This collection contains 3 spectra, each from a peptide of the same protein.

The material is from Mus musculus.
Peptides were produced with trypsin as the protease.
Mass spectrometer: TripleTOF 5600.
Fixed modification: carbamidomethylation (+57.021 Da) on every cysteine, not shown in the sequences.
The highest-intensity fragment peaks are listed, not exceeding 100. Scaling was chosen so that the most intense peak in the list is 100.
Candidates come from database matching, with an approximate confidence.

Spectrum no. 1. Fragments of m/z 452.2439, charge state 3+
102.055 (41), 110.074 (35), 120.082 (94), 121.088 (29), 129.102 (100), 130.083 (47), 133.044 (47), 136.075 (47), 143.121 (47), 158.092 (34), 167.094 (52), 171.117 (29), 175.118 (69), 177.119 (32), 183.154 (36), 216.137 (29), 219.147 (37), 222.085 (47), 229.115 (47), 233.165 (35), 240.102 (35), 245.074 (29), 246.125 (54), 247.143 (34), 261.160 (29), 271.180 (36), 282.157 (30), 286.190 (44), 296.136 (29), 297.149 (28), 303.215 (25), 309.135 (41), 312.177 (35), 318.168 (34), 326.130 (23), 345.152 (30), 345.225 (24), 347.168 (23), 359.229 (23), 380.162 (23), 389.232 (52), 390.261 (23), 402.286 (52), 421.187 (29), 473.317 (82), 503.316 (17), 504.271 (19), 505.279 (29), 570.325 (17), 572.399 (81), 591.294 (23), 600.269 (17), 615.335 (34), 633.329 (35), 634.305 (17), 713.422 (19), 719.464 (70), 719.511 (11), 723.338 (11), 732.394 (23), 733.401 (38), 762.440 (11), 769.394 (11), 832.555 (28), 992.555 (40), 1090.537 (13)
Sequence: SSSTCLFVAVKR (0.99)
Matched peaks: 120.082 imm. F, 133.044 imm. C(cam), 158.092 y1-NH3, 175.118 y1, 286.190 y2-NH3, 303.215 y2, 402.286 y3, 473.317 y4, 572.399 y5, 719.464 y6, 832.555 y7, 992.555 y8

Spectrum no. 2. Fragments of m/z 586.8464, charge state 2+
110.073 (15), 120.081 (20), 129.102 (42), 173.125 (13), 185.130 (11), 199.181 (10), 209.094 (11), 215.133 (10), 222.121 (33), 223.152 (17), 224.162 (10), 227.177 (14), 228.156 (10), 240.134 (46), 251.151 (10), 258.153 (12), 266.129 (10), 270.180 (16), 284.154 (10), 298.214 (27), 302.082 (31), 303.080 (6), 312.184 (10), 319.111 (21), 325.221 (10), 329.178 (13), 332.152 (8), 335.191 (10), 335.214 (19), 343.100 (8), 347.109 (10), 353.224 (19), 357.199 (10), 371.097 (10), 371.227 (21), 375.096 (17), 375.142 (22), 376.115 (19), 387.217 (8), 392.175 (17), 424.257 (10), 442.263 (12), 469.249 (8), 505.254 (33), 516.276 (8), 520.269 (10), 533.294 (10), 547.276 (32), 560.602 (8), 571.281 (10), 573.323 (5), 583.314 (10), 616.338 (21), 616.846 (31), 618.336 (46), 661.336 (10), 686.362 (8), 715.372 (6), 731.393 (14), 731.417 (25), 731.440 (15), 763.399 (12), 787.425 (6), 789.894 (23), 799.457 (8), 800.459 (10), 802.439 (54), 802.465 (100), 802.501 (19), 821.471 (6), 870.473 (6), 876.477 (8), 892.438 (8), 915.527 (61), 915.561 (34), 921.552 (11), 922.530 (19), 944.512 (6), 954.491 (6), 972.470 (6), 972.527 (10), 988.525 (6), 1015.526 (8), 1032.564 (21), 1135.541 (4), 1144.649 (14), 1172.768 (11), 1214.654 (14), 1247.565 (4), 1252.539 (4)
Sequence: EKIAILLCGR (0.99)
Matched peaks: 240.134 b2-H2O, 298.214 internal-IAI, 353.224 b3-H2O, 371.227 b3, 375.142 y3-NH3, 392.175 y3, 424.257 b4-H2O, 442.263 b4, 505.254 y4, 618.336 y5, 731.417 y6, 802.465 y7

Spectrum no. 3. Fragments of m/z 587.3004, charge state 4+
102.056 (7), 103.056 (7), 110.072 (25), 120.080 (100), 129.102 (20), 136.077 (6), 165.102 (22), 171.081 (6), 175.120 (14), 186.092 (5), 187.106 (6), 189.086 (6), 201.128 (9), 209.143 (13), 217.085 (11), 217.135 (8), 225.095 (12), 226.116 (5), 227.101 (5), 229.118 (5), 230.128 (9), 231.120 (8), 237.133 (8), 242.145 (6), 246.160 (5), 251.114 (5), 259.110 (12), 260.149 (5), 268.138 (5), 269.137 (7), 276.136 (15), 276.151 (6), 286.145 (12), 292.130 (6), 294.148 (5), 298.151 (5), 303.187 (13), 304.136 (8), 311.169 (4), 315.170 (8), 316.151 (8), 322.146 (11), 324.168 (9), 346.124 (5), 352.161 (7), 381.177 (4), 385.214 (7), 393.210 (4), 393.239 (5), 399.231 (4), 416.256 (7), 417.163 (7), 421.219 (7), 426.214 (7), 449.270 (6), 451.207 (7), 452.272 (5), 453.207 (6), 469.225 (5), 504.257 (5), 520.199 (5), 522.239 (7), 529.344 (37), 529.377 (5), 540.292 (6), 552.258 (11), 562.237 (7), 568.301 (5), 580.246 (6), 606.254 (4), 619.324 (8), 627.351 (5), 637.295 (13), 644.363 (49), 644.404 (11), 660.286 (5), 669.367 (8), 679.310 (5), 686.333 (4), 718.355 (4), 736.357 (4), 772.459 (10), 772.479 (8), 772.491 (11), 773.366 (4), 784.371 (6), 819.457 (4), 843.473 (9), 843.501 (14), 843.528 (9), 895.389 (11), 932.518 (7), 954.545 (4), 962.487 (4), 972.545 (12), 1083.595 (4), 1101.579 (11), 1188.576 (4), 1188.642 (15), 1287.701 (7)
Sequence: FQFPSHVTDVSEEAKDLIQR (0.99)
Matched peaks: 102.056 imm. E, 110.072 imm. H, 120.080 imm. F, 175.120 y1, 259.110 b2-NH3, 276.136 b2, 316.151 internal-VTD, 324.168 internal-SHV, 346.124 internal-SEE, 399.231 y3-NH3, 416.256 y3, 417.163 internal-SEEA, 421.219 internal-PSHV, 453.207 internal-HVTD, 529.344 y4, 627.351 y5-NH3, 637.295 internal-PSHVTD, 644.363 y5, 679.310 b12-NH3^2, 772.459 y6, 843.501 y7, 954.545 y8-H2O, 962.487 y17^2, 972.545 y8, 1083.595 y9-H2O, 1101.579 y9, 1188.642 y10, 1287.701 y11

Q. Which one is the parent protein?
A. Serine/threonine-protein kinase MRCK beta (Cdc42bpb, Q7TT50).